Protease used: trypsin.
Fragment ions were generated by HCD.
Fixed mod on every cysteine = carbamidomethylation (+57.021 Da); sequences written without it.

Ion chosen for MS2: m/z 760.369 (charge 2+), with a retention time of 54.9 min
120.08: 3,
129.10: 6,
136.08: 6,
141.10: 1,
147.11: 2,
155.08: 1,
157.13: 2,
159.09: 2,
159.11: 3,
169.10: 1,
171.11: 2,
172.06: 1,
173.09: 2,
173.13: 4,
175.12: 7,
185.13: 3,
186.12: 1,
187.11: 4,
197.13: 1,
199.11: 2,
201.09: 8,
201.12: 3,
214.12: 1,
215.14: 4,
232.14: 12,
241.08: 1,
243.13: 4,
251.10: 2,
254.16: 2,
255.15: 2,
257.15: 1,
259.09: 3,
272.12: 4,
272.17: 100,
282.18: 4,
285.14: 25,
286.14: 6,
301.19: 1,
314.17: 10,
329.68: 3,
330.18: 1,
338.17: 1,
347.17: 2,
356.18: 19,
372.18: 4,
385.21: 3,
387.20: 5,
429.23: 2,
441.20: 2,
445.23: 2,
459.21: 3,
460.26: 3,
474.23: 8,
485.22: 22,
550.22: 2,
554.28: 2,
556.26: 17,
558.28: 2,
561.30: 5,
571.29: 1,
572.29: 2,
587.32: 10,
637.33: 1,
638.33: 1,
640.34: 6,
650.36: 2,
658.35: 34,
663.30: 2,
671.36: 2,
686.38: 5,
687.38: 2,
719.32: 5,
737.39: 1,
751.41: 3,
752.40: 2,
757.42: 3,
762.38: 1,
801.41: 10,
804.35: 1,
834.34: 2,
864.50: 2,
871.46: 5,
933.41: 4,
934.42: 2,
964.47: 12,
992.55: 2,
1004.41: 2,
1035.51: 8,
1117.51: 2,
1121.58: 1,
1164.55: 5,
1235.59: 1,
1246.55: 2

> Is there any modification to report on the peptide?
Yes, as follows: acetylation on the N-terminus.

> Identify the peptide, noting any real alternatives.
[Acetyl]-EIAEAYDVLSDPR (prob. 0.99)

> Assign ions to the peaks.
| m/z | ion |
|---|---|
| 136.08 | imm(Y) |
| 157.13 | int. IA-CO |
| 172.06 | b1+ |
| 173.09 | int. AE-CO |
| 173.13 | int. LS-CO |
| 175.12 | y1+ |
| 185.13 | int. IA |
| 201.09 | int. AE |
| 201.12 | int. LS |
| 254.16 | y2-H2O+ |
| 255.15 | y2-NH3+ |
| 257.15 | a2+ |
| 272.12 | int. AEA |
| 272.17 | y2+ |
| 285.14 | b2+ |
| 314.17 | int. IAE |
| 338.17 | b3-H2O+ |
| 356.18 | b3+ |
| 385.21 | int. IAEA |
| 387.20 | y3+ |
| 474.23 | y4+ |
| 485.22 | b4+ |
| 556.26 | b5+ |
| 587.32 | y5+ |
| 686.38 | y6+ |
| 719.32 | b6+ |
| 801.41 | y7+ |
| 834.34 | b7+ |
| 964.47 | y8+ |
| 1035.51 | y9+ |
| 1164.55 | y10+ |
| 1235.59 | y11+ |

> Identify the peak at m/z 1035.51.
m/z 1035.51 is due to y9+, that is, the last 9 residues (AYDVLSDPR), charge 1+.

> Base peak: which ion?
m/z: 272.17 | Ion: y2+ | Description: the last 2 residues (PR), charge 1+

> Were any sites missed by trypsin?
No missed sites.